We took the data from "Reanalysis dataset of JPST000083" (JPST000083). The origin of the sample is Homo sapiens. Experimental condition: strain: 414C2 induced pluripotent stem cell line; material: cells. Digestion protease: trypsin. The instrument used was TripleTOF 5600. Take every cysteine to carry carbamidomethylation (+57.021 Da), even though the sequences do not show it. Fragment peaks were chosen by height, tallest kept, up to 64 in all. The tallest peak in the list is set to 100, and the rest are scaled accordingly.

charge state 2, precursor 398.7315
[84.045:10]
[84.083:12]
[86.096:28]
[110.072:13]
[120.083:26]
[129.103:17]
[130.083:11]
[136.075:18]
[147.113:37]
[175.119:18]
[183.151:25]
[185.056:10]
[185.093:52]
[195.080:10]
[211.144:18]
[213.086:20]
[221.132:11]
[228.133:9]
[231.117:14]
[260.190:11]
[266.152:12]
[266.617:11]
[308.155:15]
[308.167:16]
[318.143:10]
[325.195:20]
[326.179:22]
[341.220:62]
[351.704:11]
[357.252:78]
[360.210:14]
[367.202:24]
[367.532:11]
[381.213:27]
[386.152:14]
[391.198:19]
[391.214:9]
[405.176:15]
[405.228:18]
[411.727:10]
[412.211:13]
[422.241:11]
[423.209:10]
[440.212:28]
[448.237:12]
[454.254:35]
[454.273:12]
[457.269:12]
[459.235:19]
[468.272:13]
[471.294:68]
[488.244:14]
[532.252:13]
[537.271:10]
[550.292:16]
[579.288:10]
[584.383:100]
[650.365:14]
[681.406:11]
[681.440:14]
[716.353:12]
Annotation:
147.113 → y1+
357.252 → y3+
471.294 → y4+
584.383 → y5+
681.440 → y6+
341.220 → y6++
213.086 → b2+
440.212 → b4+
537.271 → b5+
129.103 → y1-H2O+
454.273 → y4-NH3+
308.155 → b3-H2O+
185.093 → a2+
183.151 → int PL-CO
211.144 → int PL
228.133 → int LN
422.241 → int PLNP
86.096 → imm L/I
Interpretation: DPLNPIK
ID confidence: firm
Not ruled out: none
Calculated monoisotopic mass: 795.4491 Da
Mass error: -0.8 ppm
Bonds covered: 6 of 6
Protein: Inorganic pyrophosphatase (PPA1, Q15181)
Location: 64-70
Organism: Homo sapiens
Order not fixed by the main ion series: none